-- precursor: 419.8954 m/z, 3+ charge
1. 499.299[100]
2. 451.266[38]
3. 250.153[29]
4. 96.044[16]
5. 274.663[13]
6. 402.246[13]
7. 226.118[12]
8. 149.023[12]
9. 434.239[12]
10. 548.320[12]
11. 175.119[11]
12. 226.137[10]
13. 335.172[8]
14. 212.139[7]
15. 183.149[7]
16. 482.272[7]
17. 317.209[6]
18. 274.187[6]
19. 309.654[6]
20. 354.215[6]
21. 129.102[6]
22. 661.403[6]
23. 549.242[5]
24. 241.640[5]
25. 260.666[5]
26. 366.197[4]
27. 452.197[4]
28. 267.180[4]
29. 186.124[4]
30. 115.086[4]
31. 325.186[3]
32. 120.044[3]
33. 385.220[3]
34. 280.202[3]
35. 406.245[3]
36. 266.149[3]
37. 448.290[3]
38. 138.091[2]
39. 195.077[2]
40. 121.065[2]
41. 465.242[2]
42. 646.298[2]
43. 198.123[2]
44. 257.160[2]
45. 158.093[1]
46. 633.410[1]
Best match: GKVS(+79.97)PPIPQVR
ID confidence: 99%
Modifications: phosphorylation on S4 | Mass error: +0.1 ppm | Share of listed intensity explained: 71% | Cleavages seen: 7 of 10 | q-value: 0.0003 | Neutral mass: 1256.664 Da | Order not fixed by the main ion series: G1-K2, V3-P5
Marked peaks:
175.119 → y1 +R
274.187 → y2 +V
402.246 → y3 +Q
499.299 → y4 +P
250.153 → y4++
186.124 → b2 +GK
549.242 → b5 +VS(+79.97)P
646.298 → b6 +P
158.093 → y1-NH3
257.160 → y2-NH3
385.220 → y3-NH3
482.272 → y4-NH3
241.640 → y4-NH3++
267.180 → b3-H2O
354.215 → b4-H3PO4
451.266 → b5-H3PO4
226.137 → b5-H3PO4++
548.320 → b6-H3PO4
274.663 → b6-H3PO4++
661.403 → b7-H3PO4
198.123 → int(PQ-CO)
226.118 → int(PQ)
325.186 → int(PQV)

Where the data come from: Sample from Caenorhabditis elegans. Sample details: material: whole animals, neuronal proteins labelled by TurboID; genotype: pan-neuronal pkc-1(A160E) gain of function; pan-neuronal TurboID; time: young adult; extract: streptavidin-enriched proteins, phosphopeptides. enzyme=trypsin. MS instrument: Q Exactive HF | fragmentation: HCD.